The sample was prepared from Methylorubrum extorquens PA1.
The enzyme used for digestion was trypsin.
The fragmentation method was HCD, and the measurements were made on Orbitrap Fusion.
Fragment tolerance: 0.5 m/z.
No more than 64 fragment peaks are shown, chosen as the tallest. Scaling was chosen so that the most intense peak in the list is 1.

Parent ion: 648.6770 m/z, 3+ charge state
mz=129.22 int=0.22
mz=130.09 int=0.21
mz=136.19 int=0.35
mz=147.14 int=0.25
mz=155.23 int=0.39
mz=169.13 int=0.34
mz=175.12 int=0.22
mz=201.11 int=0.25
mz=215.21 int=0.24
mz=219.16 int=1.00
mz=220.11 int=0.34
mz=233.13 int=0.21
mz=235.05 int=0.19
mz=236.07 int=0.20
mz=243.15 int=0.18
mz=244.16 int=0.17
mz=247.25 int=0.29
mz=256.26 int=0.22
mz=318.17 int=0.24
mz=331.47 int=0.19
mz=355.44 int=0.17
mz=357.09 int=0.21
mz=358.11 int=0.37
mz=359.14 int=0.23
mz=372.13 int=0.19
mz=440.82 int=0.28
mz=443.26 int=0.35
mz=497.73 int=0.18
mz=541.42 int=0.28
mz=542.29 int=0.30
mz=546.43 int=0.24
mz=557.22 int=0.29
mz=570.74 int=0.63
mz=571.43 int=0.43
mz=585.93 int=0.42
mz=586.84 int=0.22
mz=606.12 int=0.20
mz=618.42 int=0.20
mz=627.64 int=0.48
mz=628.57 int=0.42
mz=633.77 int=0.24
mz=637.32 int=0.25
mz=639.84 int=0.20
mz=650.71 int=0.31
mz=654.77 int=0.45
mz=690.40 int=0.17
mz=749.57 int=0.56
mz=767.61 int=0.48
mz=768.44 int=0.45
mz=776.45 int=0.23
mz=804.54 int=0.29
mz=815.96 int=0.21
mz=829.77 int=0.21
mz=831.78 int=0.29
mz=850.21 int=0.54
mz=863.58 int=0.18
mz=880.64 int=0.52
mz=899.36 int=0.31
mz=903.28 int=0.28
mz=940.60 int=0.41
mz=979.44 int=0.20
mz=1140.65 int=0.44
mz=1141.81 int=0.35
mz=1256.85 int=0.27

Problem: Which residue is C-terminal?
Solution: K = lysine.

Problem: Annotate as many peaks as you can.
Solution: y1 +K 147.14, y4 +HEK 541.42, y5 +I 654.77, y6 +L 767.61, y7 +I 880.64, y7^2+ 440.82, y9 +PY 1140.65, y9^2+ 570.74, y12^2+ +LED 749.57, b2 +M(ox)V 247.25, b3 +A 318.17, b7 804.54, y1-18 129.22, y7-17 863.58, b5-18 542.29, a2 219.16, a7 776.45, y15^2+ or b15^2+ 899.36, immonium Y 136.19, y9 isotope 1141.81

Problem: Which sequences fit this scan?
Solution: M(ox)VAELEDPYILIHEKK
Chance of being right: 0.99
Alternative assignments: nothing close

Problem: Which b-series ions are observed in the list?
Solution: b2, b3 and b7.

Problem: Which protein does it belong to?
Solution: Chaperonin GroEL (groEL, A0A1S1NYT7), residues 211 to 226 (shared; other genes: 3).